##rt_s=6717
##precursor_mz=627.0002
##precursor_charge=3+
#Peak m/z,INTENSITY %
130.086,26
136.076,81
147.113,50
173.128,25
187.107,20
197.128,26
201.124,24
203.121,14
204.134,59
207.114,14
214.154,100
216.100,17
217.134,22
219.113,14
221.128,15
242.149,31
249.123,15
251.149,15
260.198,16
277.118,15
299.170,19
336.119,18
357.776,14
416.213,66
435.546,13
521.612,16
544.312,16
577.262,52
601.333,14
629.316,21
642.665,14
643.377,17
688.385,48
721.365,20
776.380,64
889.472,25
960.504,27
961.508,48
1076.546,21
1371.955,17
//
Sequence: NNRPFFLAFEVKPDGK
Confidence in the match: high, 99%
Modified residues: none | Calculated mass: 1877.9788 Da | Backbone bonds with an ion: 9 of 15 | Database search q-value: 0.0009 | Residues whose order the peaks leave open: N1-F5, F9-E10, P13-D14
Fragment assignments: 130.086 (y1-NH3), 147.113 (y1), 187.107 (y2-NH3), 204.134 (y2), 416.213 (y4), 544.312 (y5), 629.316 (b5), 643.377 (y6), 776.380 (b6), 889.472 (b7), 960.504 (b8)

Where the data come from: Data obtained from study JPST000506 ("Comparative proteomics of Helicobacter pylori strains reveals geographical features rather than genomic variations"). Sample details: organism: Helicobacter pylori. Digested with trypsin.